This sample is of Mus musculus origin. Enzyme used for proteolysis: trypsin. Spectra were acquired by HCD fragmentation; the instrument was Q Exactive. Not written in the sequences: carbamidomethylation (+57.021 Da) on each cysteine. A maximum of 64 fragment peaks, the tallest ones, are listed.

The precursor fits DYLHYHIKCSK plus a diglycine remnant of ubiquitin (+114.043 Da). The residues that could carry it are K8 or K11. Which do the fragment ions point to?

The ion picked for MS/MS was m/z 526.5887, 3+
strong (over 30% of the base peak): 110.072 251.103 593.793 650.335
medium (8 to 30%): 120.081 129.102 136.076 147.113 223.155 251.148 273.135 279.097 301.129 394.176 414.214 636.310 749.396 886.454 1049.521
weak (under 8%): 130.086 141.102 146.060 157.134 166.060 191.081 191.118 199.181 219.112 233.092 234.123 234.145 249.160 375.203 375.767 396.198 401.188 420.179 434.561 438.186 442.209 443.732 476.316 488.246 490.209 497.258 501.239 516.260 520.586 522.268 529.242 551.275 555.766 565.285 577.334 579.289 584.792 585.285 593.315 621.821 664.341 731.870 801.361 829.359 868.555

The modified residue is K8: DYLHYHIK[+114.0429]CSK. The fragment evidence, y(1) at 147.113, y(2) at 234.145 and y(3) at 394.176, agrees with K8 but not with K11.

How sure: 99%
Peak assignments: imm(H) = 110.072 | y(1)-H2O = 129.102 | y(1)-NH3 = 130.086 | imm(Y) = 136.076 | y(1) = 147.113 | internal-LH-CO = 223.155 | y(2) = 234.145 | a(2) = 251.103 | internal-LH = 251.148 | internal-HY-CO = 273.135 | b(2) = 279.097 | internal-HY = 301.129 | y(5)^2+ = 375.203 | y(3) = 394.176 | y(8)^3+ = 396.198 | internal-YLH = 414.214 | internal-HYH = 438.186 | y(6)^2+ = 443.732 | y(10)^3+ = 488.246 | internal-K[+114.0429]CS = 490.209 | y(7)-H2O^2+ = 516.260 | prec-H2O^3+ = 520.586 | b(4) = 529.242 | internal-LHYH = 551.275 | y(8)-H2O^2+ = 584.792 | y(8)-NH3^2+ = 585.285 | y(8)^2+ = 593.793 | y(4) = 636.310 | y(9)^2+ = 650.335 | y(10)^2+ = 731.870 | y(5) = 749.396 | b(6) = 829.359 | y(6) = 886.454 | y(7) = 1049.521